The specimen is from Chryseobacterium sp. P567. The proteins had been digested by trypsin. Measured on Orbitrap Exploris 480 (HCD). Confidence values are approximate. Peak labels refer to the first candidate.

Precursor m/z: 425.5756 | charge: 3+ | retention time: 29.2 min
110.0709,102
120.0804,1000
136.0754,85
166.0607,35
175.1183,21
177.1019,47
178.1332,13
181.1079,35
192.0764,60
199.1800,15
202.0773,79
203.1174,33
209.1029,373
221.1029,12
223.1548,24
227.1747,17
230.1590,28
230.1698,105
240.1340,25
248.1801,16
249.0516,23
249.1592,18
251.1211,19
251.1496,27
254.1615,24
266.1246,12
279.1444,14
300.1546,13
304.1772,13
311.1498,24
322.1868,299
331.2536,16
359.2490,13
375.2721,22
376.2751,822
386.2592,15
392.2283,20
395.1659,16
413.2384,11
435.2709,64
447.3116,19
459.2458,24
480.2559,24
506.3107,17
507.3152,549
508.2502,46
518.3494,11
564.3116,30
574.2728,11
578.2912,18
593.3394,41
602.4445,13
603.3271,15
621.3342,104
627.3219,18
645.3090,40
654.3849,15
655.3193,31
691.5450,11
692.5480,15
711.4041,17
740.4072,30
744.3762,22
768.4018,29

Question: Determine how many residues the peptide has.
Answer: A total of 9 residues.

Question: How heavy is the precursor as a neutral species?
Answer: First m/z − 1.00728, then × 3: 1273.705 Da.

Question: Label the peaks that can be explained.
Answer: immonium H (110.0709), immonium F (120.0804), a2+ (181.1079), internal-IL-CO (199.1800), b2+ (209.1029), internal-HI-CO (223.1548), internal-IL (227.1747), tag ion (230.1698), internal-HI (251.1496), y2++ (254.1615), internal-LEG (300.1546), b3-H2O+ (304.1772), b3+ (322.1868), y1-NH3+ (359.2490), y1+ (376.2751), internal-ILEG (413.2384), b4+ (435.2709), y2+ (507.3152), b5+ (564.3116), y8-H2O++ (593.3394), b6-H2O+ (603.3271), b6+ (621.3342), y3+ (654.3849), y4+ (711.4041), a7+ (740.4072), b7+ (768.4018)

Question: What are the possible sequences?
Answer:
  AHILEGFMK[TMT6plex] [confident, 99%]

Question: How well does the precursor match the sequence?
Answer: Theoretical m/z 425.5758; mass error -0.5 ppm.

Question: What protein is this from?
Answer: DNA gyrase subunit A (gyrA, A0AAD0YRM2, Chryseobacterium indologenes), residues 375 to 383 (not unique: other genes encoding it, 1).